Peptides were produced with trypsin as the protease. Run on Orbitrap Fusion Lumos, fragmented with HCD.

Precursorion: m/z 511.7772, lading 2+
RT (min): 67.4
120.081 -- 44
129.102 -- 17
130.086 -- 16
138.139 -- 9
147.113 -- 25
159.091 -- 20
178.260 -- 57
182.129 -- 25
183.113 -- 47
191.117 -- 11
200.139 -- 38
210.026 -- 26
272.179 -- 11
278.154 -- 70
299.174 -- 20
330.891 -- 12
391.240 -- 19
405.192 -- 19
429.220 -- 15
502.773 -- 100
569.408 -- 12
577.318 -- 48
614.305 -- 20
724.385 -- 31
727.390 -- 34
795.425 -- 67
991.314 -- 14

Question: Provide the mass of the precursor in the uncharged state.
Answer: That works out to 1021.540 Da: (m/z − 1.00728) × 2.

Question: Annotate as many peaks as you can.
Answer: 147.113 is y_1 +K | 278.154 is y_2 +M | 391.240 is y_3 +I | 577.318 is y_4 +W | 724.385 is y_5 +F | 795.425 is y_6 +A | 299.174 is b_3 +QVA | 129.102 is y_1-H2O | 130.086 is y_1-NH3 | 429.220 is b_4-NH3 | 614.305 is b_5-H2O | 727.390 is b_6-H2O | 200.139 is a_2 | 502.773 is prec-H2O++ | 405.192 is internal AFW | 120.081 is F immonium | 159.091 is W immonium

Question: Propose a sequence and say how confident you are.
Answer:
#1 QVAFWIMK (99%)

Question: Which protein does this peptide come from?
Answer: Dickkopf-like protein 1 (Dkkl1, Q9QZL9), residues 154 to 161.

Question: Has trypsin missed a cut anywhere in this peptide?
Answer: No.

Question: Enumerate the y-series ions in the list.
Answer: y1, y2, y3, y4, y5 and y6.